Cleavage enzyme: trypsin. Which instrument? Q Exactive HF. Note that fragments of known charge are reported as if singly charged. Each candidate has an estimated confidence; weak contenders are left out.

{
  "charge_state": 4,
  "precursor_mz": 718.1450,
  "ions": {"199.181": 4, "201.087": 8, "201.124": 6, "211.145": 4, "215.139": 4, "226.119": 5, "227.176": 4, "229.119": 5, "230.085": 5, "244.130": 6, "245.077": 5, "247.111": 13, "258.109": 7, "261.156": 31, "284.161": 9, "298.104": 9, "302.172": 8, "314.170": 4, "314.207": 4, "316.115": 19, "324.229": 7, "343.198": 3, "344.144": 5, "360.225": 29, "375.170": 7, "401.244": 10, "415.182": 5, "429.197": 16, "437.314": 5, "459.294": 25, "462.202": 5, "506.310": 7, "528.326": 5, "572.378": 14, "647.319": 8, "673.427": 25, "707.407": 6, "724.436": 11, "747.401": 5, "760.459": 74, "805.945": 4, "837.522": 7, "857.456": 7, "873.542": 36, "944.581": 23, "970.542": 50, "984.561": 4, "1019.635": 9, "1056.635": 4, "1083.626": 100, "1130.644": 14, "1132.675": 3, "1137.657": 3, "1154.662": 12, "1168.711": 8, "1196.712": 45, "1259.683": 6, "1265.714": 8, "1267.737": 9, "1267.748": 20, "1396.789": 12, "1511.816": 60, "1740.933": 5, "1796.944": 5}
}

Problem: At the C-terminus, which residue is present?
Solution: K, lysine.

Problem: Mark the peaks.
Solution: internal-LL-CO = 199.181 | internal-AE = 201.087 | internal-LS = 201.124 | internal-PL = 211.145 | internal-TL = 215.139 | internal-LL = 227.176 | internal-VE = 229.119 | y2-NH3 = 244.130 | internal-ED = 245.077 | b2 = 247.111 | internal-GEA = 258.109 | y2 = 261.156 | internal-LST-H2O = 284.161 | internal-AED-H2O = 298.104 | internal-LST = 302.172 | internal-IAE = 314.170 | internal-TLV = 314.207 | internal-AED = 316.115 | internal-PLL = 324.229 | y3-NH3 = 343.198 | internal-EDV = 344.144 | y3 = 360.225 | b3 = 375.170 | internal-AEDV = 415.182 | internal-IAED = 429.197 | internal-PLLI = 437.314 | y4 = 459.294 | b4 = 462.202 | y5 = 572.378 | b6 = 647.319 | y6 = 673.427 | b14-H2O++ = 747.401 | y7 = 760.459 | b15++ = 805.945 | b8 = 857.456 | y8 = 873.542 | y9 = 944.581 | b9 = 970.542 | b10 = 1083.626 | y11 = 1130.644 | a11 = 1168.711 | b11 = 1196.712 | y12 = 1259.683 | b12 = 1267.748 | b13 = 1396.789 | b14 = 1511.816 | b17 = 1796.944

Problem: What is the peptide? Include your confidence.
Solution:
#1 VM(+15.99)QSGKPLLIIAEDVEGEALSTLVVNK [near certain]

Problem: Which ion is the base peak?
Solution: For m/z 1083.626, the assignment is b10: the first 10 residues (VMQSGKPLLI), charge 1+.

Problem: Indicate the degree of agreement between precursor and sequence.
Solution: The calculated value is m/z 718.1452, and the resulting error is -0.3 ppm.